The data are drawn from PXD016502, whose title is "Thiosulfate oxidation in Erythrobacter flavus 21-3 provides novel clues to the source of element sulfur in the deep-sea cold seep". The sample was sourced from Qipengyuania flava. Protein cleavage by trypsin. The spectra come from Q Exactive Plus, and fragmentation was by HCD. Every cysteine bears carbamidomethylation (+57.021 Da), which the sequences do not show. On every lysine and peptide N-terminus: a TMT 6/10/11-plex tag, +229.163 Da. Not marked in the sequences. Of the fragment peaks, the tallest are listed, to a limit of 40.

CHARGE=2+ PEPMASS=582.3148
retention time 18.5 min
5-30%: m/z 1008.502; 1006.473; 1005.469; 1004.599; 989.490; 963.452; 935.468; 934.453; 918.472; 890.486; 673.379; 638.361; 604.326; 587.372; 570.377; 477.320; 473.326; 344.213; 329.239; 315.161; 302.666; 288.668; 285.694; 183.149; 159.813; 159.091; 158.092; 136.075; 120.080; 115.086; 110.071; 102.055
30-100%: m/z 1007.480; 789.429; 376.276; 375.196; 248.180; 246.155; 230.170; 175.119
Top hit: PFLSDEAR
How sure: 95%
Matched intensity: 50% | Bonds covered: 4 of 7 | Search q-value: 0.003 | Source protein: TonB-dependent receptor (D0Y83_06845, A0A5P6NFF2) | Location: 412-419 | Neutral mass: 1162.615 Da | Peptide ends: one end was not made by the enzyme
Assigned peaks: 102.055 -> immonium E, 120.080 -> immonium F, 158.092 -> y1-NH3, 175.119 -> y1, 230.170 -> tag ion, 246.155 -> y2, 375.196 -> y3, 587.372 -> b3, 789.429 -> b5, 918.472 -> b6